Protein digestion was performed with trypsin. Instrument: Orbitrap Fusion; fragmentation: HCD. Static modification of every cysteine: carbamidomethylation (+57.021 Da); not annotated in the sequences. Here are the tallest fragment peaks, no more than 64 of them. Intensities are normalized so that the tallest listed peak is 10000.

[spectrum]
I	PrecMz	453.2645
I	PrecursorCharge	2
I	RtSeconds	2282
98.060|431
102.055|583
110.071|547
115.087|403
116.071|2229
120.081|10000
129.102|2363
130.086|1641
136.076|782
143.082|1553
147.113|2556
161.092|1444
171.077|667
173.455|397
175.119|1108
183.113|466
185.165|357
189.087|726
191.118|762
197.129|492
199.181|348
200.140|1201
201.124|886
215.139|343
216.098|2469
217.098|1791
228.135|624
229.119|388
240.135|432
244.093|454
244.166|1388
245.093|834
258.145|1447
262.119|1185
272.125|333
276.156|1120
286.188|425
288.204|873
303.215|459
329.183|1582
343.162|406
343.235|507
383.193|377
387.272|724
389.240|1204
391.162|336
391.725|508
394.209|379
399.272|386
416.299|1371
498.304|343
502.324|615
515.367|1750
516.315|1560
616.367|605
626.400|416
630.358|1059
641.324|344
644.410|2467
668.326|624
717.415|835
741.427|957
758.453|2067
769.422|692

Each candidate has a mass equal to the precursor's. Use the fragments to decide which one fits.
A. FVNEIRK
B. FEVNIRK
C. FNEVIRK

C, which is FNEVIRK. b and y ions with a match: 4 for A, 4 for B and 8 for C.

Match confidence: 0.99
Annotation: 102.055 Imm-E; 120.081 Imm-F; 129.102 y1-H2O; 130.086 y1-NH3; 147.113 y1; 245.093 b2-NH3; 262.119 b2; 286.188 y2-NH3; 303.215 y2; 343.162 NEV internal; 391.162 b3; 399.272 y3-NH3; 416.299 y3; 498.304 EVIR internal; 515.367 y4; 626.400 y5-H2O; 644.410 y5; 741.427 y6-NH3; 758.453 y6
Likely co-fragmented peptide: STTNIIEK, 2+, precursor 453.25. Ions: 189.087 b2; 276.156 y2; 389.240 y3; 502.324 y4; 616.367 y5; 717.415 y6